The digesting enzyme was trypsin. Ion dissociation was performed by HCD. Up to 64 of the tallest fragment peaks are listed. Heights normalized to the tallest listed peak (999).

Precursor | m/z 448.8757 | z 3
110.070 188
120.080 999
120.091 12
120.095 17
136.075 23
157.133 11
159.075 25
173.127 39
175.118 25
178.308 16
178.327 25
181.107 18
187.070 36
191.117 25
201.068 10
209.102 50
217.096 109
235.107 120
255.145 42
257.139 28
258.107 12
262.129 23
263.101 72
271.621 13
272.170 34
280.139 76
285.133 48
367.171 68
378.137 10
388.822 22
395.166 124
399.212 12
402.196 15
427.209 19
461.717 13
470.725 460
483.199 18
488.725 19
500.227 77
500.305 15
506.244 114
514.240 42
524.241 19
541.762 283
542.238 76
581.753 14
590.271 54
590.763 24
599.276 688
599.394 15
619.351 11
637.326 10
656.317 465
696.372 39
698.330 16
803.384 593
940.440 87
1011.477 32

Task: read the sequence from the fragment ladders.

The neutral mass is 1343.605 Da for the 3+ precursor at m/z 448.8757.

y series read C-terminus first; origin at water plus a proton (19.018):
y1 175.118: +156.100 = R
y2 272.170: +97.052 = P
y3 500.227: +228.057 = C(+125.05)
y? 656.317: +156.090 = a gap that may be R, or G + V (this step gives no order)
y? 803.384: +147.067 = F
y? 940.440: +137.056 = H
y? 1011.477: +71.037 = A
Mass difference, last y ion to MH+: 333.14 = a gap that may be F + W (this step gives no order)

b ladder, read from the N-terminal end, beginning with a proton (1.007):
b2 263.101: +262.094 = a gap that may be D + F, or M + M (this step gives no order)
b? 542.238: +279.137 = a gap, left open

Between the cleavages of b 263.101 and y 1011.477, by the precursor mass: 71.04 = A

Putting the steps together: (262.094 Da)AAHF(156.090 Da)C(+125.05)PR. This is not a full sequence.

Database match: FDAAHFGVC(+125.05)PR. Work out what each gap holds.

- FD: calculated 262.095, observed 262.094
- GV: calculated 156.090, observed 156.090
Peptide mass: 1343.608 Da (calculated).

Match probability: 99%
Assigned peaks: F immonium (120.080) | y10++ (599.276) | y6+ (803.384) | y5+ (656.317) | y7++ (470.725) | y9++ (541.762) | H immonium (110.070) | int. DAAH (395.166) | a2+ (235.107) | y8++ (506.244) | y7+ (940.440) | y3+ (500.227) | int. AAH (280.139) | b5+ (542.238) | b2+ (263.101) | y10-H2O++ (590.271) | int. AH (209.102) | int. HF (285.133) | y2-NH3+ (255.145) | a5+ (514.240) | int. DA (187.070) | y2+ (272.170) | y8+ (1011.477) | int. HF-CO (257.139) | int. DA-CO (159.075) | y1+ (175.118) | y10-NH3++ (590.763) | int. AAHF (427.209) | int. AH-CO (181.107) | y3-NH3+ (483.199) | y6++ (402.196) | b5++ (271.621) | int. DAA (258.107)